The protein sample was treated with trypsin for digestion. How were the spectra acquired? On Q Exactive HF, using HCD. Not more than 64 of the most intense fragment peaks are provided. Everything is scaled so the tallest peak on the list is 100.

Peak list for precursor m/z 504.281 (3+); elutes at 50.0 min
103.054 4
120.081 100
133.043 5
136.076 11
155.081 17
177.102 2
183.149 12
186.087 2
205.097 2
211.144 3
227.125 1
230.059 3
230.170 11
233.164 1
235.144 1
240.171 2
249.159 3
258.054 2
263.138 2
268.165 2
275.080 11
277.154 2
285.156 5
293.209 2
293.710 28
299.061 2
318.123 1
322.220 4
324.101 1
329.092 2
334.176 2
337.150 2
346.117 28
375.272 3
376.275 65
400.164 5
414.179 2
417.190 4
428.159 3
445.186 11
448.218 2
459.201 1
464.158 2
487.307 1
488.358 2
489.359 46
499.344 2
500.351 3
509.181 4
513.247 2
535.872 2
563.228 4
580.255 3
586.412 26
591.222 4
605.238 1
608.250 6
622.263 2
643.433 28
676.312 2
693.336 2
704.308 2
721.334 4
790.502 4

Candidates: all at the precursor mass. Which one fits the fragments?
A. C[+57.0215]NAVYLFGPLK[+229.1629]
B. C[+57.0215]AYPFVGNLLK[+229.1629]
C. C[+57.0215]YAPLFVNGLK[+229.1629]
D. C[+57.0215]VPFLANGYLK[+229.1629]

C[+57.0215]NAVYLFGPLK[+229.1629], listed as A.

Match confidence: near certain, 99%
Interpreted peaks: Imm-F (120.081); y1 (376.275); y2 (489.359); b3 (346.117); y3++ (293.710); y4 (643.433); y3 (586.412); int GP (155.081); int PL-CO (183.149); intact tag (230.170); Imm-Y (136.076); b2 (275.080); b4 (445.186); b5 (608.250); int NAV (285.156); a1 (133.043); y5 (790.502); b6 (721.334); y4++ (322.220); a4 (417.190); b5-NH3 (591.222); b4-NH3 (428.159); int PL (211.144); int YL-CO (249.159); a5 (580.255); int FG (205.097); int FG-CO (177.102); int YL (277.154); int GPL (268.165); b6-NH3 (704.308); int AVY (334.176); b3-NH3 (329.092); b2-NH3 (258.054); int VY (263.138); int NAVY (448.218); a6 (693.336); int NA (186.087); a3 (318.123); int VY-CO (235.144)